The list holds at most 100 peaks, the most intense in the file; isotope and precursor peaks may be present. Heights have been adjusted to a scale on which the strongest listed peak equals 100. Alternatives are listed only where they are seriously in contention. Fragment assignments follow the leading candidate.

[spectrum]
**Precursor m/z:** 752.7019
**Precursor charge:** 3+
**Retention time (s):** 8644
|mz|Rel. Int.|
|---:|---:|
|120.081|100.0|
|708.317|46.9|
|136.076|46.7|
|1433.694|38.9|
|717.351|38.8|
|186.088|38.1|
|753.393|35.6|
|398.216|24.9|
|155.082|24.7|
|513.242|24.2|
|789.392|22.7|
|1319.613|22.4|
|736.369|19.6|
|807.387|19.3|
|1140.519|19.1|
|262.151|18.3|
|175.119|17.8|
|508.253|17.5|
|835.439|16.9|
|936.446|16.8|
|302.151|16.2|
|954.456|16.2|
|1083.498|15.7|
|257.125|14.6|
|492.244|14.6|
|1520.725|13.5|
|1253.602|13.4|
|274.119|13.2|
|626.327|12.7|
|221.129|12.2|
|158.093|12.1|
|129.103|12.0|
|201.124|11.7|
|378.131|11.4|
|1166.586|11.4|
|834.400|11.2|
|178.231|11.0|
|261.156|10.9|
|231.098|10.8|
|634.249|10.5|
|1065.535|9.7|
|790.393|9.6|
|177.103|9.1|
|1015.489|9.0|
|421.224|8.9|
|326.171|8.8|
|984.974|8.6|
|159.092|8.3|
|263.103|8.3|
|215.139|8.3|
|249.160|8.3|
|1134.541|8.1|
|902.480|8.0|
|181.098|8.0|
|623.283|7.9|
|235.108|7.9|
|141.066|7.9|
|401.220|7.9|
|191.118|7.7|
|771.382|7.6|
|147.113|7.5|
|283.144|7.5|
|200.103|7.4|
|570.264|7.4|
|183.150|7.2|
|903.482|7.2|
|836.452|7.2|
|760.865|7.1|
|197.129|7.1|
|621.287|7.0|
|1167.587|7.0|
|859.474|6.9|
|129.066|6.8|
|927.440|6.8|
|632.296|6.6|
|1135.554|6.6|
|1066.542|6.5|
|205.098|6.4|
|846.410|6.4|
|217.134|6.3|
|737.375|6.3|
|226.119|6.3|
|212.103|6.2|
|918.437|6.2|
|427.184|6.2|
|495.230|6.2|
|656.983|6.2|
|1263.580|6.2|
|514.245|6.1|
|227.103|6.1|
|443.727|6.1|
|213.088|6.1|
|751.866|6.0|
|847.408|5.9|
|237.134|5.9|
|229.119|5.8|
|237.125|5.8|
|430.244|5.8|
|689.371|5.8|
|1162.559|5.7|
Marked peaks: y1 +K at 147.113; y2 +N at 261.156; y3 +H at 398.216; y4 +D at 513.242; y5 +L at 626.327; y6 +Y at 789.392; y7 +L at 902.480; y8 +Y at 1065.535; y9 +T at 1166.586; b1 +[Carbamidomethyl]-A at 129.066; b2 +G at 186.088; b3 +A at 257.125; b6 +FDD at 634.249; y1-H2O at 129.103; y4-H2O at 495.230; y6-H2O at 771.382; y15-NH3 2+ at 918.437; a2 at 158.093; int(FDD) at 378.131; immonium F at 120.081; immonium Y at 136.076; y4 isotope at 514.245; y6 isotope at 790.393; y7 isotope at 903.482; y8 isotope at 1066.542; y9 isotope at 1167.587
Likeliest peptide: [Carbamidomethyl]-AGAFDDLTELTYLYLDHNK
Chance of being right: 70%
Next best: anything else (30%)

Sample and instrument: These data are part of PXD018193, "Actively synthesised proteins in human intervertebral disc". Species: Homo sapiens. The sample: material: nucleus pulposus; treatment: ex vivo explant culture with heavy arginine and lysine in hypoxia (1% oxygen); time: 7 days; medium: arginine- and lysine-free alpha-MEM with 10% dialysed FBS, Arg6 and Lys4. Proteolysis was carried out with trypsin. For these measurements the instrument was Orbitrap Fusion Lumos and fragmentation was done by HCD.